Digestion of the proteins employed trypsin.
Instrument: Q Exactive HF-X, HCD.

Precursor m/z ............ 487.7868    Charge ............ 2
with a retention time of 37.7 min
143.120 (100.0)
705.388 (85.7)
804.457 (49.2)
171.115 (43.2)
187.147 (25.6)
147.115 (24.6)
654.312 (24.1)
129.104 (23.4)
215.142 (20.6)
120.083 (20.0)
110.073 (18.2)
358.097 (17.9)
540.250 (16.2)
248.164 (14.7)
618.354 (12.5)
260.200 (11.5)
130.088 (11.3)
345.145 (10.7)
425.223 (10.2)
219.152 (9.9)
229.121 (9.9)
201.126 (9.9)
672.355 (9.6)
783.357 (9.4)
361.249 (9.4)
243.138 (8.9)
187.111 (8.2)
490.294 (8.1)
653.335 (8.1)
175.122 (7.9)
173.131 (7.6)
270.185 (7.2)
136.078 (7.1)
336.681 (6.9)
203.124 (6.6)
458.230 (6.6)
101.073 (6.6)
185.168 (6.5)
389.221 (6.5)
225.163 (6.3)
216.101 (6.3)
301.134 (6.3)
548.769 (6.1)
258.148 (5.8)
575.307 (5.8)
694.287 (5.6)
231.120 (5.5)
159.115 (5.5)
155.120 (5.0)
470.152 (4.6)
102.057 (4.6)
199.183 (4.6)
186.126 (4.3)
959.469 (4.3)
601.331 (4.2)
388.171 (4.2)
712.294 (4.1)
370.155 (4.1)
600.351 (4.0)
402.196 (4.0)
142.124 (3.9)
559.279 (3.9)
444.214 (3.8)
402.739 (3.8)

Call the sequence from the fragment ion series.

The neutral mass calculated from the precursor m/z 487.7868 and charge 2+ is 973.559 Da.

y ladder, starting at 19.018 for water plus a proton, read from the C-terminus:
y1 147.115: +128.097 = K
y2 248.164: +101.049 = T
y3 361.249: +113.085 = L/I
y4 490.294: +129.045 = E
y5 618.354: +128.060 = Q
y6 705.388: +87.034 = S
y7 804.457: +99.069 = V
Last y ion to whole peptide (MH+): 170.11 = maybe A + V, or G + L/I; order not shown

Reading the b ions from the N-terminus, with a proton (1.007) as the start:
b2 171.115: +170.108 = maybe A + V, or G + L/I; order not shown
b3 270.185: +99.070 = V

Result: [170.108 Da]VSQELTK, incomplete where a mass is shown. Any L could be I.

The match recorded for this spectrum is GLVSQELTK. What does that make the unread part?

170.108 = GL (calculated 170.106)
Whole peptide: calculated 973.544 Da, measured 973.559.

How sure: almost certain, 99%
Ions assigned:
101.073	immonium Q
102.057	immonium E
129.104	y1-H2O
130.088	y1-NH3
143.120	a2
147.115	y1
159.115	int(VS-CO)
171.115	b2
187.111	int(VS)
187.147	int(LT-CO)
215.142	int(LT)
216.101	int(SQ)
243.138	int(EL)
248.164	y2
270.185	b3
345.145	int(SQE)
361.249	y3
444.214	int(VSQE)
458.230	int(SQEL)
490.294	y4
601.331	y5-NH3
618.354	y5
705.388	y6
804.457	y7